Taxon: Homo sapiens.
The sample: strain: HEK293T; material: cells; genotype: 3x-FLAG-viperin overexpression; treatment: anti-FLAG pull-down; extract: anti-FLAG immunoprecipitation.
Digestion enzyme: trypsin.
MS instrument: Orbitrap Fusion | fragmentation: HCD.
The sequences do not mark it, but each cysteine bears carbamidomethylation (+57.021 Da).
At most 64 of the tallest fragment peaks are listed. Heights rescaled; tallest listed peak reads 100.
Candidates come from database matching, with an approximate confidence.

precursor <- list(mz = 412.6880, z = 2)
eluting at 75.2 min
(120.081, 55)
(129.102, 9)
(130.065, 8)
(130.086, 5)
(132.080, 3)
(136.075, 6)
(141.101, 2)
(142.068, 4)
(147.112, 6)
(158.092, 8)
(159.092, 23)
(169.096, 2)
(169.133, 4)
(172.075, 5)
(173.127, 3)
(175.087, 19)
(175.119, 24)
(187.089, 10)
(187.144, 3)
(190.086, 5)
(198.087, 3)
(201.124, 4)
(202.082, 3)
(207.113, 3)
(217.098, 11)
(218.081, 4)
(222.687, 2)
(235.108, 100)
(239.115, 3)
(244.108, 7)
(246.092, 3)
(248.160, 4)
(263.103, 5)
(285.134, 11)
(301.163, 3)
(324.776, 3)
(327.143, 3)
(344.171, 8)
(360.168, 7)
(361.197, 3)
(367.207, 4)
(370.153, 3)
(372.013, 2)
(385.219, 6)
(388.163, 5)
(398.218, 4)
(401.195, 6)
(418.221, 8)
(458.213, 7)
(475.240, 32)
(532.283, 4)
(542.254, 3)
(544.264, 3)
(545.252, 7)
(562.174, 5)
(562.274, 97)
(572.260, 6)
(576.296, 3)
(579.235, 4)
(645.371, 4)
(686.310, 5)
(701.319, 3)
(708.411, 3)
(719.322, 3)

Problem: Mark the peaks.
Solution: y1 +R at 175.119, y2 +W at 361.197, y3 +G at 418.221, y4 +G at 475.240, y5 +S at 562.274, b2 +DF at 263.103, y1-NH3 at 158.092, y2-NH3 at 344.171, y3-NH3 at 401.195, y4-NH3 at 458.213, y5-H2O at 544.264, y5-NH3 at 545.252, a2 at 235.108, int(SGG) at 202.082, int(GW) at 244.108, int(SGGW) at 388.163, imm(F) at 120.081, imm(W) at 159.092

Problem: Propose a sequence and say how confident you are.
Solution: DFSGGWR
Match confidence: 99%
Other contenders: none close